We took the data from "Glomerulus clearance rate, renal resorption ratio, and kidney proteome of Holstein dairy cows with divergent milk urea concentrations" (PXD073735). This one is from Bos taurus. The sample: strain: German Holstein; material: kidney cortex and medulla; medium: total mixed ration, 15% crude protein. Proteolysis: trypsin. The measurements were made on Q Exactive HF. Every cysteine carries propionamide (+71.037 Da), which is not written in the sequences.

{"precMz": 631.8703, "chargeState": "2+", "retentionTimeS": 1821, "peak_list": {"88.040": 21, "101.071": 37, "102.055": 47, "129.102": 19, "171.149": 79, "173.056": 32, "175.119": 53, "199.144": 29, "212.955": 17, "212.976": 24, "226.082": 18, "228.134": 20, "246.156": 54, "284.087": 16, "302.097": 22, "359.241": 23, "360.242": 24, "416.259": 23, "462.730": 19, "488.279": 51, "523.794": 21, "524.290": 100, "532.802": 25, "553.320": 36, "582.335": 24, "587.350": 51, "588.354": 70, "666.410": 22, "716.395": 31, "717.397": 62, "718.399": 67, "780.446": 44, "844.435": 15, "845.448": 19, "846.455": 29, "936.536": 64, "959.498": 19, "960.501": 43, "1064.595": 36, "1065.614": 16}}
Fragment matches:
y1 +R: 175.119
y3 +QI: 416.259
y4 +H: 553.320
y5 +L: 666.410
y6 +N: 780.446
y8 +GV: 936.536
y9 +Q: 1064.595
y9^2: 532.802
y10^2 +V: 582.335
b2 +VV: 199.144
y9-17^2: 524.290
a2: 171.149
int(VQ): 228.134
imm(Q): 101.071
Proposed peptide: VVQGVNLHQIR, high
Modified residues: none
Formula: C55H95N19O15
Monoisotopic mass: 1261.7255 Da
Share of listed intensity explained: 42%
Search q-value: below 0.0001
Source protein: FGGY carbohydrate kinase domain-containing protein (FGGY, A0AAA9TQQ4)
Protein positions: 68-78
Protein's organism: Bos taurus
Measured neutral mass: 1261.726 Da
Likely co-fragmented peptide: DGENQEVEIAR, charge 2, m/z 630.30; its peaks: b2 173.056, y2 246.156, b3 302.097, y3 359.241, y4 488.279, y5 587.350, y6 716.395